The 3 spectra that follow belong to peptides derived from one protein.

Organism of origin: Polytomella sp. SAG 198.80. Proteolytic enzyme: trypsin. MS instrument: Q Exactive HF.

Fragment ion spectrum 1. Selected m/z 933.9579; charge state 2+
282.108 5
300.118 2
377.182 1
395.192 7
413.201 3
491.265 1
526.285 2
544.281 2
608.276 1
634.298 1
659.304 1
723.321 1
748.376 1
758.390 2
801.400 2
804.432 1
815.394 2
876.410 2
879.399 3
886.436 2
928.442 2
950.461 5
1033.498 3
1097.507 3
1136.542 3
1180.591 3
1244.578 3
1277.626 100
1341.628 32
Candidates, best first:
1) DPSLIPFFAGVDM[Oxidation]ASQR - near certain
Peak annotations:
608.276	y5
723.321	y6 +D
879.399	y8 +GV
1097.507	y10 +FA
1244.578	y11 +F
1341.628	y12 +P
300.118	b3 +DPS
413.201	b4 +L
526.285	b5 +I
544.281	y5-64
886.436	y9-64
1277.626	y12-64
282.108	b3-18
395.192	b4-18

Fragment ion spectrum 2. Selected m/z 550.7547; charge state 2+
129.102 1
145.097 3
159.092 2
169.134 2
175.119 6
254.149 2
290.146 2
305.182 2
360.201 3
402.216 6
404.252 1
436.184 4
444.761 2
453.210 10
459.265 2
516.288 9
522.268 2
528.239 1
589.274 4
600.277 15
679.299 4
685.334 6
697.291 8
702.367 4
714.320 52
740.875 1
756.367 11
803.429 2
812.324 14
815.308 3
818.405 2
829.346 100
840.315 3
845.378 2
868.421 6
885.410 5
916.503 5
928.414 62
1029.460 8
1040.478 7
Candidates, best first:
1) ATVDNFYDR - near certain
Peak annotations:
175.119	y1 +R
290.146	y2 +D
453.210	y3 +Y
600.277	y4 +F
714.320	y5 +N
829.346	y6 +D
928.414	y7 +V
1029.460	y8 +T
436.184	y3-17
697.291	y5-17
812.324	y6-17
254.149	b3-18
145.097	a2

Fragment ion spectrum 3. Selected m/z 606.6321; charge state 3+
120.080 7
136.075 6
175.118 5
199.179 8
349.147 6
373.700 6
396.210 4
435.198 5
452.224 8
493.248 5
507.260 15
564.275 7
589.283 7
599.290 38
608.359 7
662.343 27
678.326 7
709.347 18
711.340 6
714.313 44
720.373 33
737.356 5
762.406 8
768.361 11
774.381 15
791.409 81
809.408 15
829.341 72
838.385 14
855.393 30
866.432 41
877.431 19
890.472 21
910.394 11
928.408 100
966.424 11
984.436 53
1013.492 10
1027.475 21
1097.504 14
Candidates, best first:
1) LGGHAAVNAVVDDFYNR - near certain
Peak annotations:
175.118	y1 +R
452.224	y3 +YN
599.290	y4 +F
714.313	y5 +D
829.341	y6 +D
928.408	y7 +V
1027.475	y8 +V
507.260	b6
720.373	b8 +VN
791.409	b9 +A
396.210	b9^2
890.472	b10 +V
435.198	y3-17
349.147	y5-17^2
910.394	y7-18
774.381	b9-17
120.080	imm(F)
136.075	imm(Y)

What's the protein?
Group 1 truncated hemoglobin (PPAR00522_LOCUS21162, A0A7S0VKG0, Polytomella parva).

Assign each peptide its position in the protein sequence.
LGGHAAVNAVVDDFYNR (32-48), DPSLIPFFAGVDMASQR (52-68), ATVDNFYDR (165-173).

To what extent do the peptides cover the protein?
They account for 43 of the protein's 286 residues (15%).